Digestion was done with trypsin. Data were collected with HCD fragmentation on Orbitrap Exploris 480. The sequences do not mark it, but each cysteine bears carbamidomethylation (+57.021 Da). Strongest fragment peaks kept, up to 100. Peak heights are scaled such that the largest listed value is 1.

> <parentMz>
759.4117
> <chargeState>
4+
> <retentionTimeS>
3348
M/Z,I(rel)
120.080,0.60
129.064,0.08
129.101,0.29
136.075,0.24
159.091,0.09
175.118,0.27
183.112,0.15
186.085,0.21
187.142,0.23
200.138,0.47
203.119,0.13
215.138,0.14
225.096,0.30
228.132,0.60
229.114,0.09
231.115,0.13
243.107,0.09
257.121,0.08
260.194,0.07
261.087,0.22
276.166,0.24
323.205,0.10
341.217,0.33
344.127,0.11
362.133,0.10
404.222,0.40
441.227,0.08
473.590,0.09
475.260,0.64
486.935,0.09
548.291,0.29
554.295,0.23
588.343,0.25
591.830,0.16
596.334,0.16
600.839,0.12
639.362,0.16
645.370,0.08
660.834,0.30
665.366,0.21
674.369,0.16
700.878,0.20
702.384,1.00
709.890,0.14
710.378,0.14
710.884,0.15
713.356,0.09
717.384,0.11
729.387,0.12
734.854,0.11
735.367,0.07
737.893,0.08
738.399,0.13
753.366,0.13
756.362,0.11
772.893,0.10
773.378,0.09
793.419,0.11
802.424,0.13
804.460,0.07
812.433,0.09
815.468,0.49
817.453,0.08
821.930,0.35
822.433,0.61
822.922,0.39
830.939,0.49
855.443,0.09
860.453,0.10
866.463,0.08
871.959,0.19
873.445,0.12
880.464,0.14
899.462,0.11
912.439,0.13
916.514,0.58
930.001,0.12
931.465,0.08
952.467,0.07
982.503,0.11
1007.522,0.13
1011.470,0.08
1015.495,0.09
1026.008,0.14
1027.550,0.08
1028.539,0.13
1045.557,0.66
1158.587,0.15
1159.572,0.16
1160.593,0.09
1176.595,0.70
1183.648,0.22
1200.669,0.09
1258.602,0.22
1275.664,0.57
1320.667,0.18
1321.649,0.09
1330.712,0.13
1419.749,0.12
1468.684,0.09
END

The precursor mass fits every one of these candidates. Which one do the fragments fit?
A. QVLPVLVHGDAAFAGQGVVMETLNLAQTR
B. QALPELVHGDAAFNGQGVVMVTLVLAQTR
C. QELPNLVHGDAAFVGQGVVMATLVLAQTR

A, QVLPVLVHGDAAFAGQGVVMETLNLAQTR.

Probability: 99%
Annotation: 120.080 F immonium | 129.064 internal AG | 175.118 y1 | 186.085 internal GQ | 187.142 internal TL-CO | 200.138 a2 | 203.119 internal VM-CO | 215.138 internal TL | 228.132 b2 | 231.115 internal VM | 243.107 internal GQG | 257.121 internal AGQ | 261.087 internal ME | 276.166 y2 | 323.205 b3-H2O | 341.217 b3 | 344.127 internal MET-H2O | 362.133 internal MET | 404.222 y3 | 475.260 y4 | 588.343 y5 | 591.830 b12-H2O(2+) | 600.839 b12(2+) | 665.366 b13-H2O(2+) | 674.369 b13(2+) | 700.878 b14-H2O(2+) | 702.384 y6 | 709.890 b14(2+) | 729.387 b15-H2O(2+) | 738.399 b15(2+) | 793.419 b16-H2O(2+) | 802.424 b16(2+) | 815.468 y7 | 821.930 b17-H2O(2+) | 822.433 b17-NH3(2+) | 830.939 b17(2+) | 871.959 b18-NH3(2+) | 880.464 b18(2+) | 916.514 y8 | 930.001 b19(2+) | 1027.550 y9-H2O | 1028.539 y9-NH3 | 1045.557 y9 | 1158.587 y10-H2O | 1159.572 y10-NH3 | 1176.595 y10 | 1183.648 b12-NH3 | 1200.669 b12 | 1275.664 y11 | 1330.712 b13-NH3